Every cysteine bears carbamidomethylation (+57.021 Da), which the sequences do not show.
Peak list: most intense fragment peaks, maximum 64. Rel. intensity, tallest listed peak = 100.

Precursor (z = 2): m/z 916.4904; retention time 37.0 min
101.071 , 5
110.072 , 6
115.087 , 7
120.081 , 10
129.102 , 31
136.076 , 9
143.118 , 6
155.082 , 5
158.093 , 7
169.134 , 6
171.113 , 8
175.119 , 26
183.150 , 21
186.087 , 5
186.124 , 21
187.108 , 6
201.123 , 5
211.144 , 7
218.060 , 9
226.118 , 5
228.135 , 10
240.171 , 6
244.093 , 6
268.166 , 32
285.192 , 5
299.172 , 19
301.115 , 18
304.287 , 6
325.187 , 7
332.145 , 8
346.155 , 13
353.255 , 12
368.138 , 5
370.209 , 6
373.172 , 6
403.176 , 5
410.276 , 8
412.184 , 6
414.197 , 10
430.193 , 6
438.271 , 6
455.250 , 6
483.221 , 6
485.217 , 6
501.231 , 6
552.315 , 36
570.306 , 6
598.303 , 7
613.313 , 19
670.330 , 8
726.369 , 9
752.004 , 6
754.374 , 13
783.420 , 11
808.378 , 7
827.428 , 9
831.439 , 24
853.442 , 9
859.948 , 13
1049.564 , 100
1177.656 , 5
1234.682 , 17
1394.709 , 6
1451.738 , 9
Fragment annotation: y1 +R 175.119; y4 +TYL 552.315; y6 +SD 754.374; y7 +V 853.442; y9 +PV 1049.564; y10 +K 1177.656; y11 +G 1234.682; y12 +C 1394.709; y13 +G 1451.738; y13++ 726.369; y15++ +PL 831.439; y16++ +G 859.948; b2 +LG 171.113; b3 +P 268.166; b5 +LG 438.271; b6 +C 598.303; b8 +GK 783.420; y1-NH3 158.093; a2 143.118; a3 240.171; a5 410.276; a6 570.306; int. GP 155.082; int. PL-CO 183.150; int. GK 186.124; int. VS 187.108; int. PL 211.144; int. GC 218.060; int. GPLG 325.187; int. CGK 346.155; int. GCGK 403.176; int. PLGCG 485.217; int. PLGCGK 613.313; immonium Y 136.076
Peptide call: LGPLGCGKPVVSDTYLR
Match probability: 99%
Elemental formula: C81H134N22O24S
Theoretical neutral mass: 1830.9662 Da
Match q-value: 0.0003
Observed mass: 1830.966 Da

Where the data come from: organism=Macrostomum lignano. Sample details: strain: DV1. The protein sample was treated with trypsin for digestion. Fragmentation: HCD; instrument: Q Exactive.